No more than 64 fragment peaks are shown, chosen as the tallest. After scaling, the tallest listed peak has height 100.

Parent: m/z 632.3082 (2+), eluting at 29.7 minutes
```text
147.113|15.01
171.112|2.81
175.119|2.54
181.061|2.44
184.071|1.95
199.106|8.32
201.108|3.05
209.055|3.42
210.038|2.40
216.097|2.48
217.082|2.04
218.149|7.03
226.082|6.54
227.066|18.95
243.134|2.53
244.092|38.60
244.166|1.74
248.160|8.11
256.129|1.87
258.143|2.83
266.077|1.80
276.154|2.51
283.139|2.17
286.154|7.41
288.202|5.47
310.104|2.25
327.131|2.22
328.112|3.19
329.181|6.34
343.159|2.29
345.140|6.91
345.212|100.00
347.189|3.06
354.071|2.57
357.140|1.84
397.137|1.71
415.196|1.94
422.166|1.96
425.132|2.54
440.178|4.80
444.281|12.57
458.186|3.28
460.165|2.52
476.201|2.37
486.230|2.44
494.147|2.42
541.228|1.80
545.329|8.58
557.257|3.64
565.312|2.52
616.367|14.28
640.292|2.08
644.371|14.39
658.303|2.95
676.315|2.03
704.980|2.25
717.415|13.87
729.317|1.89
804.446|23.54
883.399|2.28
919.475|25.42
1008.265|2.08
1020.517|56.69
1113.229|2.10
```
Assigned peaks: 147.113 [y1]; 171.112 [int. PT-CO]; 199.106 [int. PT]; 216.097 [a2]; 217.082 [int. TD]; 226.082 [b2-H2O]; 227.066 [b2-NH3]; 244.092 [b2]; 248.160 [y2]; 327.131 [b3-H2O]; 328.112 [b3-NH3]; 345.140 [b3]; 345.212 [y3]; 444.281 [y4]; 460.165 [b4]; 545.329 [y5]; 616.367 [y6]; 717.415 [y7]; 804.446 [y8]; 919.475 [y9]; 1020.517 [y10]
Best hit: DQTDSTATVPTK (confidence 0.99)
Chemical formula: C51H86N14O23
Monoisotopic mass: 1262.5990 Da
Precursor mass error: +2.2 ppm
Backbone bonds with an ion: 10 of 11
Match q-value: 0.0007
Peptide ends: one end was not made by the enzyme
Order not shown by the fragments: D1-Q2

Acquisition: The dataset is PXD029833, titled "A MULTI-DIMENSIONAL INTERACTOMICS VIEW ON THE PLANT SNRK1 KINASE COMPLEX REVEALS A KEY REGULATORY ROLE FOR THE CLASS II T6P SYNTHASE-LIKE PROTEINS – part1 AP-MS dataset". The sample was sourced from Arabidopsis thaliana. GSrhino tag affinity purification on IgG magnetic beads from total protein extracts (some with DSP cross-linking or digitonin, or TAP), on-bead or in-solution Trypsin/Lys-C digestion, label-free LC-MS/MS on LTQ Orbitrap Velos or Q Exactive. The proteins had been digested by trypsin.